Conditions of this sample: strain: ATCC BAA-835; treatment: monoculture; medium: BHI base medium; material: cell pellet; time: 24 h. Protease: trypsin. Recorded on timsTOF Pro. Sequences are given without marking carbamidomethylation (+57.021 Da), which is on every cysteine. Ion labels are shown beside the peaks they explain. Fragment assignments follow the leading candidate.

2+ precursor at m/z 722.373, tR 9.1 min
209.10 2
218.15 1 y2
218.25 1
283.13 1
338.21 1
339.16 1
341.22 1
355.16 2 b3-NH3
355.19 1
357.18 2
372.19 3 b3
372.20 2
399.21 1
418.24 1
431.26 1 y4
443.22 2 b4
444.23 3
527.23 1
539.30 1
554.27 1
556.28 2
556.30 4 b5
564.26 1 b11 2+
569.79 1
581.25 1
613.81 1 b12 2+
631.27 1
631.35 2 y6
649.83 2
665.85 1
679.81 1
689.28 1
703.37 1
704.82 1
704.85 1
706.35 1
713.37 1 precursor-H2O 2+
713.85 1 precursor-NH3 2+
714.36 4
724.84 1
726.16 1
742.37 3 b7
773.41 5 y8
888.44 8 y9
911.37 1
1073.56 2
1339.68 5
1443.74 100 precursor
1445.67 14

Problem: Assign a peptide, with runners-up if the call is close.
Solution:
- NKEALN(+0.98)AAEANVAK (secure)

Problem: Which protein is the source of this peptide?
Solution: Thioredoxin domain (Amuc_0147, B2ULU7), residues 143 to 156.